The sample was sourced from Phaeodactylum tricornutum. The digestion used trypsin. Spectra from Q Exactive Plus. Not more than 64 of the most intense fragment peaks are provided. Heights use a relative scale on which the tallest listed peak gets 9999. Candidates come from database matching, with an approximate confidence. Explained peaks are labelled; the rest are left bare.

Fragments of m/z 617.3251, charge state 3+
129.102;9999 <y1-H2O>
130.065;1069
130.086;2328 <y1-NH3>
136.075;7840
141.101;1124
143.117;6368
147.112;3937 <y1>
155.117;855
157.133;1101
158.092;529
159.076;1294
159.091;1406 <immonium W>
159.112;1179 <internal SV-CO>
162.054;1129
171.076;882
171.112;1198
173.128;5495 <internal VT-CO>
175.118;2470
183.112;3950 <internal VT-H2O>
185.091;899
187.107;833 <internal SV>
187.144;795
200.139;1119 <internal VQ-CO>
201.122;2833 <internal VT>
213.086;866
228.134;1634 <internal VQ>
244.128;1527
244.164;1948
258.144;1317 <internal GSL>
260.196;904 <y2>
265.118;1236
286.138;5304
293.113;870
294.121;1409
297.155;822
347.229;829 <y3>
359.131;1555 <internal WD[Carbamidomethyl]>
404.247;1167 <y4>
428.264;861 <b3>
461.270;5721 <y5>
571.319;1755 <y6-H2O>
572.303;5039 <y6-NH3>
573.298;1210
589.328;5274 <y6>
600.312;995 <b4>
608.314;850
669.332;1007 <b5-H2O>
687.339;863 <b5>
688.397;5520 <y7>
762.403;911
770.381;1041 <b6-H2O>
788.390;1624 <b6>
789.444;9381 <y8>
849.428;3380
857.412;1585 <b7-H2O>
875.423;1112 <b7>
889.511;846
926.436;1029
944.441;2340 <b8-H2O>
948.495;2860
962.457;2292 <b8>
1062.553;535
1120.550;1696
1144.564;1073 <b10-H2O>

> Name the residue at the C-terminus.
Lysine (K)

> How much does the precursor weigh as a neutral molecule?
1848.953 Da, which is the difference m/z − 1.00728 multiplied by 3.

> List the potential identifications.
KIWD[Carbamidomethyl]STSSVTVQGGSLK
Assignment confidence: good
Other contenders: [Carbamidomethyl]-KIWDSTSSVTVQGGSLK - speculative
The doubt is over which residue is modified.

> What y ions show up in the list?
y1, y2, y3, y4, y5, y6, y7 and y8.

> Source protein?
Uncharacterized protein (PTTT1_LOCUS37588, A0A8J9X4X0), residues 31 to 47.

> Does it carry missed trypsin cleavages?
1, on the C-terminal side of K1.

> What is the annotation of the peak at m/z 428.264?
The ion observed at m/z 428.264 is b3. It represents the first 3 residues (KIW), charge 1+.